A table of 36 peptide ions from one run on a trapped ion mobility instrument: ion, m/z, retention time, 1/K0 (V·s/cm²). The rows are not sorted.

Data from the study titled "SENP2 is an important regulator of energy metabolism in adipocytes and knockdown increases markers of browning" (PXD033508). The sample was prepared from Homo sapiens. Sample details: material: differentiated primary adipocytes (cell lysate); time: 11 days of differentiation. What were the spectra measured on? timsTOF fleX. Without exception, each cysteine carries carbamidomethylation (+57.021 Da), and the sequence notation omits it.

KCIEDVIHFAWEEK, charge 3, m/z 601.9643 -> 1/K0 0.854, RT 47.6 min
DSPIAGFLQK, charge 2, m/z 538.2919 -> 1/K0 0.834, RT 43.6 min
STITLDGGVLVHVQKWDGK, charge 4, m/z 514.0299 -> 1/K0 0.836, RT 42.2 min
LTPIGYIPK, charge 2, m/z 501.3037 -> 1/K0 0.808, RT 32.9 min
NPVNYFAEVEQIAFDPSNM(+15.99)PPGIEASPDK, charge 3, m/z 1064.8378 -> 1/K0 1.014, RT 79.3 min
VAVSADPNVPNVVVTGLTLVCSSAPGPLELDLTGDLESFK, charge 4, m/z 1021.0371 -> 1/K0 1.172, RT 80.7 min
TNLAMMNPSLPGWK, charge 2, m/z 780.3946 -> 1/K0 1.006, RT 50.8 min
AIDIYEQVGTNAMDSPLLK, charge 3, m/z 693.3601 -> 1/K0 0.915, RT 57.9 min
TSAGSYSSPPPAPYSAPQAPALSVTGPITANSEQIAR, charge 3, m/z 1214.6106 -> 1/K0 1.101, RT 47.5 min
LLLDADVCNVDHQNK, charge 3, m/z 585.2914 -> 1/K0 0.844, RT 27.4 min
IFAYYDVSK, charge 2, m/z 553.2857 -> 1/K0 0.866, RT 30.9 min
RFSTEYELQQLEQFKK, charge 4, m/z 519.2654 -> 1/K0 0.750, RT 41.1 min
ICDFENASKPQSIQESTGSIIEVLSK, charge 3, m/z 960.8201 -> 1/K0 1.020, RT 59.7 min
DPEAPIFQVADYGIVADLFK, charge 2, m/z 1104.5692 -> 1/K0 1.242, RT 80.7 min
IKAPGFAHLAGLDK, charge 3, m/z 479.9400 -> 1/K0 0.799, RT 30.0 min
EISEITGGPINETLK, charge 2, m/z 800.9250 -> 1/K0 1.032, RT 33.8 min
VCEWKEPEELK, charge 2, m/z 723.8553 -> 1/K0 0.999, RT 19.4 min
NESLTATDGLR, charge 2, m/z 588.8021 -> 1/K0 0.891, RT 13.5 min
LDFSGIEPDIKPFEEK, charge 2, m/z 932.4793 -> 1/K0 1.116, RT 52.9 min
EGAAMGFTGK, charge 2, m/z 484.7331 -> 1/K0 0.787, RT 9.6 min
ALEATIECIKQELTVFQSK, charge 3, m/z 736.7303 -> 1/K0 0.961, RT 78.5 min
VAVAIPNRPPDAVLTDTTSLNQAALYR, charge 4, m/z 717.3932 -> 1/K0 0.939, RT 49.8 min
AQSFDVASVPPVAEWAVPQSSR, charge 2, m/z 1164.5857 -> 1/K0 1.222, RT 60.2 min
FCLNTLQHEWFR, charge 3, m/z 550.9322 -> 1/K0 0.844, RT 55.0 min
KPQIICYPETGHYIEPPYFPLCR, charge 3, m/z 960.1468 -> 1/K0 1.026, RT 50.5 min
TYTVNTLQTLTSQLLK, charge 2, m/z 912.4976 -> 1/K0 1.122, RT 75.9 min
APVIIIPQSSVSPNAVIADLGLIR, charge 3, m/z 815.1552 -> 1/K0 1.101, RT 79.9 min
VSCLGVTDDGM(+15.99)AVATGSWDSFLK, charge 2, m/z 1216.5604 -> 1/K0 1.276, RT 61.5 min
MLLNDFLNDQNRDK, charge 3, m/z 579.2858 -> 1/K0 0.822, RT 46.9 min
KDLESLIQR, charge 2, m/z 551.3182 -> 1/K0 0.876, RT 20.9 min
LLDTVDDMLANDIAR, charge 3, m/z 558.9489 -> 1/K0 0.839, RT 58.3 min
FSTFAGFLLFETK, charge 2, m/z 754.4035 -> 1/K0 1.014, RT 79.7 min
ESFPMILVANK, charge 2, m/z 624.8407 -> 1/K0 0.898, RT 51.2 min
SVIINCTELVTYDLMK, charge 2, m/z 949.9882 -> 1/K0 1.122, RT 65.4 min
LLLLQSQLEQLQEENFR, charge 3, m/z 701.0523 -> 1/K0 0.932, RT 71.9 min
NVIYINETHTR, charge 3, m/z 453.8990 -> 1/K0 0.766, RT 10.9 min